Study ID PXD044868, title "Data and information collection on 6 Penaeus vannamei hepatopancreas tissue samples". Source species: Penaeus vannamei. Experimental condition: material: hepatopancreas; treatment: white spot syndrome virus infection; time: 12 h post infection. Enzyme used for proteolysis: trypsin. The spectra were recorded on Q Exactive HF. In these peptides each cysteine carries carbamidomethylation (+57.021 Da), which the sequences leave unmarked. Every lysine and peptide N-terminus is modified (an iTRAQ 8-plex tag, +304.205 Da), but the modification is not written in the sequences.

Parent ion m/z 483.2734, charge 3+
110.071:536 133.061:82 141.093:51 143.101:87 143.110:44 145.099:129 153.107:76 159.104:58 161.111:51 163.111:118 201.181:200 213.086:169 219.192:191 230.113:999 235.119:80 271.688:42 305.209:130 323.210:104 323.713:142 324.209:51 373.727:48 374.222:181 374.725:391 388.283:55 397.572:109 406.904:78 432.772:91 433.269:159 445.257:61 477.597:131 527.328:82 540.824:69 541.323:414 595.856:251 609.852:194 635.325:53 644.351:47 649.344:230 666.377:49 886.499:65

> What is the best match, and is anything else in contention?
QTDKHPN, probability 98%

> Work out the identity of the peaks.
110.071: imm H
133.061: y1
213.086: y2-NH3
230.113: y2
235.119: int. HP
305.209: whole tag
433.269: b1
477.597: p-NH3^3
541.323: b4^2
609.852: b5^2
649.344: b3

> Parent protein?
Arginine kinase Lit v 2 (B0FRF9), residues 95 to 101; it is shared, with other genes numbering 3.

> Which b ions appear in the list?
b1, b3, b4 and b5.

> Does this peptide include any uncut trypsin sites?
Missed sites: 1, after K4.